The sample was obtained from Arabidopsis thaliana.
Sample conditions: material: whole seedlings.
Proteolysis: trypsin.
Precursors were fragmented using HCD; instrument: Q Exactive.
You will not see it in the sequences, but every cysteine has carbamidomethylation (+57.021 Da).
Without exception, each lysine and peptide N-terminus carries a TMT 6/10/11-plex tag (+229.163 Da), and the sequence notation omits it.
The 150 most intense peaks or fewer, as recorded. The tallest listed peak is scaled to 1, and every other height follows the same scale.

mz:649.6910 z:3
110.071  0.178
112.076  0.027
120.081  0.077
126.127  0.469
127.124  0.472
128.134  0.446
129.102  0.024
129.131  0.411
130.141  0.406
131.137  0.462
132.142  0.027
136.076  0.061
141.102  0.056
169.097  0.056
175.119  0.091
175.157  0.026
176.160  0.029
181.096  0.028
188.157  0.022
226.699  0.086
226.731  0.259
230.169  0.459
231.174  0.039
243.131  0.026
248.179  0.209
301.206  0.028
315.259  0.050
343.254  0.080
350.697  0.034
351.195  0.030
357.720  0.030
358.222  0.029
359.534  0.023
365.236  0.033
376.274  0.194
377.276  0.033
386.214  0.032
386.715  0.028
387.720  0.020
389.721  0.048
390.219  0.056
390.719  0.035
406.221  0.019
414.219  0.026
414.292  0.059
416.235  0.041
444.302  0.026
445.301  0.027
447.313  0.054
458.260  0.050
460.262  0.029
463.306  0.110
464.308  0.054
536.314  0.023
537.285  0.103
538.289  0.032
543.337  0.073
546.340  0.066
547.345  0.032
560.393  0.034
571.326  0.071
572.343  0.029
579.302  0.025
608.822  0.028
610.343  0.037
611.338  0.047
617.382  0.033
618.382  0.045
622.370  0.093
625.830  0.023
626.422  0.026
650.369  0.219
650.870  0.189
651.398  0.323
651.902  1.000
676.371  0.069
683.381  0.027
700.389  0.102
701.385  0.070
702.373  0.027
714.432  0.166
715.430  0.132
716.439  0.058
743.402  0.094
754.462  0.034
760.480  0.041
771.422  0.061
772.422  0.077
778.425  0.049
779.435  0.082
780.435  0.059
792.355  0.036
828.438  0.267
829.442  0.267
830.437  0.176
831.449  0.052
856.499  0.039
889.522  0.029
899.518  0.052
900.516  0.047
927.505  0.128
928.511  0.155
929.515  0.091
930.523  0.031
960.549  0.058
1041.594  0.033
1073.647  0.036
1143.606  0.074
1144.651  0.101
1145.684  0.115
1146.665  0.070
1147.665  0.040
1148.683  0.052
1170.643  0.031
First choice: NNLEAGVIEPAM[Oxidation]SK (high)
Formula: C78[13C]8H145N19[15N]2O27S; Mass error: -1.9 ppm; Explained intensity: 50%; Bond coverage: 10 of 13; Order taken from the database: N1-N2, I8-E9, P10-A11
Fragment annotation: [(126.127, "reporter"), (127.124, "reporter"), (128.134, "reporter"), (129.131, "reporter"), (130.141, "reporter"), (131.137, "reporter"), (132.142, "reporter isotope"), (230.169, "cleaved tag"), (231.174, "cleaved tag isotope"), (357.720, "y5-CH4SO++"), (376.274, "y1"), (377.276, "y1 isotope"), (389.721, "y5++"), (445.301, "y2-H2O"), (458.260, "b2"), (463.306, "y2"), (464.308, "y2 isotope"), (543.337, "a3"), (546.340, "y3-CH4SO"), (547.345, "y3-CH4SO isotope"), (571.326, "b3"), (610.343, "y3"), (617.382, "y4-CH4SO"), (700.389, "b4"), (701.385, "b4 isotope"), (714.432, "y5-CH4SO"), (715.430, "y5-CH4SO isotope"), (716.439, "y5-CH4SO 2nd isotope"), (771.422, "b5"), (778.425, "y5"), (828.438, "b6"), (829.442, "b6 isotope"), (830.437, "b6 2nd isotope"), (831.449, "b6 3rd isotope"), (899.518, "a7"), (900.516, "a7 isotope"), (927.505, "b7")]